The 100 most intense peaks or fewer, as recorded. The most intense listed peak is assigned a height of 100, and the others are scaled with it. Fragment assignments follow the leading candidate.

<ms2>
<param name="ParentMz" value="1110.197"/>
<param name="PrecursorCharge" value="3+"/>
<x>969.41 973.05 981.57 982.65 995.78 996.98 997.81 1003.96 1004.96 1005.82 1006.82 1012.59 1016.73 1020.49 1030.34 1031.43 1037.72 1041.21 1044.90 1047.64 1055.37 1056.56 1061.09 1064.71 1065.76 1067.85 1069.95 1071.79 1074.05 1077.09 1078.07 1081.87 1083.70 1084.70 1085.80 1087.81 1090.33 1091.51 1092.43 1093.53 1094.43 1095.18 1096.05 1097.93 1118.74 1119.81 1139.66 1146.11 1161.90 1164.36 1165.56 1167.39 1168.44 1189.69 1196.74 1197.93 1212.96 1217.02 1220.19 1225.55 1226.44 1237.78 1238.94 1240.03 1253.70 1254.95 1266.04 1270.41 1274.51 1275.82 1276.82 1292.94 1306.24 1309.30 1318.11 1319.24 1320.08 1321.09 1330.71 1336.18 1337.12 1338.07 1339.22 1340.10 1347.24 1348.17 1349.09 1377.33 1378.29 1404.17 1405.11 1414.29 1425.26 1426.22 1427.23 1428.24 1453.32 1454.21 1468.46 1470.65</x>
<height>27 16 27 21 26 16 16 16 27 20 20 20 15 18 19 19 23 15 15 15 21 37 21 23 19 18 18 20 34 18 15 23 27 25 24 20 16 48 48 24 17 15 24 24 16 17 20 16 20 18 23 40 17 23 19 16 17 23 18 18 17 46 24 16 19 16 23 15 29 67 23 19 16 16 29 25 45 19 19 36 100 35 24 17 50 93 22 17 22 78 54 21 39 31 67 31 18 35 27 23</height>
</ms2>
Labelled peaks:
ion	m/z
y_21++	1118.74
y_22++	1167.39
b_19++	1056.56
y_20++ or y_30+++	1061.09
Putative peptide: FFVSDVQGDPDKPMEGFSQISEAIEAIGEGK as its M+1 isotope (doubtful)
Neutral mass: 3327.569 Da (M+1 peak)

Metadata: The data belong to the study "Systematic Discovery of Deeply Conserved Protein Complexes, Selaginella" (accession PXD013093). In terms of species, the sample is from Selaginella moellendorffii. The enzyme used for digestion was trypsin. Recorded on Orbitrap Fusion Lumos. MS2 resolution: low (0.5 m/z tolerance).